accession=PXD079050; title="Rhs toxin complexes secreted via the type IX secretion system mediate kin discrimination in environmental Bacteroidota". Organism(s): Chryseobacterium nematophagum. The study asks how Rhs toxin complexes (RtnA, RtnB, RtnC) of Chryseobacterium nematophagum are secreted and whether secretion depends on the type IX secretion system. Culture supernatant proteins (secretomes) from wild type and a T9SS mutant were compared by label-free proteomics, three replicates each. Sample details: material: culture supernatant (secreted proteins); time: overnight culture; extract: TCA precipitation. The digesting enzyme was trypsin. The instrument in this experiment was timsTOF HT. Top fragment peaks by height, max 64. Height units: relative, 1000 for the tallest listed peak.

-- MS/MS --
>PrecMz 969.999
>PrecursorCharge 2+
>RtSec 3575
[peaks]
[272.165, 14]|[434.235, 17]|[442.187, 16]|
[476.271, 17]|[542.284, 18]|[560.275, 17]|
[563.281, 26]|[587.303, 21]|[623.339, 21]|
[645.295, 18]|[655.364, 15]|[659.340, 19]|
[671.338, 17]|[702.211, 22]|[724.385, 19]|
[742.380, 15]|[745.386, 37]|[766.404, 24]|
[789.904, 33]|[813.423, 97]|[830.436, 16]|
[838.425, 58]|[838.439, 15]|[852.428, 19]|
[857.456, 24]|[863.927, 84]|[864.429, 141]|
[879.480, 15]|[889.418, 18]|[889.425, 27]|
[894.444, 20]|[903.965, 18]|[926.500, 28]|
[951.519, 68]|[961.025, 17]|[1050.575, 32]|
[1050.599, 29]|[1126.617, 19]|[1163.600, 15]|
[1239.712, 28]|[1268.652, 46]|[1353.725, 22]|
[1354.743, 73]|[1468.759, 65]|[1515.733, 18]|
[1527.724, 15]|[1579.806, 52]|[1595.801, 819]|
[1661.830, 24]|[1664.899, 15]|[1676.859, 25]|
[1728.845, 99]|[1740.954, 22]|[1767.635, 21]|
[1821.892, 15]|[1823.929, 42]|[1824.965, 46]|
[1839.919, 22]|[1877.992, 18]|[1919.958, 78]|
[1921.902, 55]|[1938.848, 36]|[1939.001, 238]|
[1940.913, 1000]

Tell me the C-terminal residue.
Lysine, symbol K.

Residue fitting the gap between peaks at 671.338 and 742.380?
gap=71.042; residue=alanine (A); residue mass=71.037

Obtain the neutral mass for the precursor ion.
Neutral mass: 1937.983 Da; formula: (m/z − 1.00728) × 2.

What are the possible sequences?
VIMPTEAM[Oxidation]VLNTFESIK
ID confidence: confident, 99%
Could also be: none

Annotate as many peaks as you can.
476.271 y4+, 623.339 y5+, 645.295 int(PTEAM[Oxidation]V), 671.338 b6+, 724.385 y6+, 742.380 b7+, 789.904 y14-NH3++, 838.425 y7+, 863.927 y15++, 864.429 y15++ M+1, 889.418 b8+, 951.519 y8+, 1050.575 y9+, 1268.652 y11+, 1595.801 y14+, 1821.892 y16-H2O+, 1839.919 y16+

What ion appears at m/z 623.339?
The ion y5+ accounts for m/z 623.339: the last 5 residues (FESIK), charge 1+.

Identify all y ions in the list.
y4, y5, y6, y7, y8, y9, y11, y14, y15 and y16.

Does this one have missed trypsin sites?
No.

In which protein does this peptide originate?
Insulinase family protein (D1632_06190, A0A3M7L9I9), residues 465 to 481.